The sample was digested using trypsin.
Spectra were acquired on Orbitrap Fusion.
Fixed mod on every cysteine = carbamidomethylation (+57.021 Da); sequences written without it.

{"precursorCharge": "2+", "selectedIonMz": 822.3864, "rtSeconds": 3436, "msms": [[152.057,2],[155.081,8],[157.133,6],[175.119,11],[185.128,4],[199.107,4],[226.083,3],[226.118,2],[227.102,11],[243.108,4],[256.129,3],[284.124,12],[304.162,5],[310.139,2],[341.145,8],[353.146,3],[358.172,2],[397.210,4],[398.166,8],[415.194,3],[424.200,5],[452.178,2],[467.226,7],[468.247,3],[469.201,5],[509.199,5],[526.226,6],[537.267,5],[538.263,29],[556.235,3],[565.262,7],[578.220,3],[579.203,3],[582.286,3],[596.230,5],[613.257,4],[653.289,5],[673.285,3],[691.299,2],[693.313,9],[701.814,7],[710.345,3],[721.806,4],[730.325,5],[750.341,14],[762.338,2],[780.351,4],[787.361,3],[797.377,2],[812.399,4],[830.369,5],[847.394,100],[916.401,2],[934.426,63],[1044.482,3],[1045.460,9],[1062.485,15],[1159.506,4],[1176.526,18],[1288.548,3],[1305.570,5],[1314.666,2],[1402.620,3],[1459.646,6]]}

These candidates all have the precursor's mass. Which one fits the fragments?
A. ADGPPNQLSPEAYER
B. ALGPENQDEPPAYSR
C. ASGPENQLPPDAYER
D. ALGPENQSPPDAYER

Choice D (ALGPENQSPPDAYER).

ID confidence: 99%
Fragment matches: 175.12 y1 +R | 304.16 y2 +E | 467.23 y3 +Y | 538.26 y4 +A | 653.29 y5 +D | 750.34 y6 +P | 847.39 y7 +P | 424.20 y7^2+ | 934.43 y8 +S | 1062.49 y9 +Q | 1176.53 y10 +N | 1305.57 y11 +E | 1402.62 y12 +P | 701.81 y12^2+ | 1459.65 y13 +G | 730.33 y13^2+ | 185.13 b2 +AL | 468.25 b5 +GPE | 582.29 b6 +N | 710.35 b7 +Q | 797.38 b8 +S | 830.37 y7-NH3 | 415.19 y7-H2O^2+ | 1044.48 y9-H2O | 1045.46 y9-NH3 | 1159.51 y10-NH3 | 1288.55 y11-NH3 | 721.81 y13-NH3^2+ | 565.26 b6-NH3 | 780.35 b8-NH3 | 157.13 a2 | 155.08 internal GP | 199.11 internal PE-CO | 227.10 internal PE | 243.11 internal NQ | 284.12 internal GPE | 310.14 internal PPD | 341.15 internal PEN | 397.21 internal LGPE | 398.17 internal GPEN | 469.20 internal PENQ | 556.24 internal PENQS | 673.29 internal PPDAYE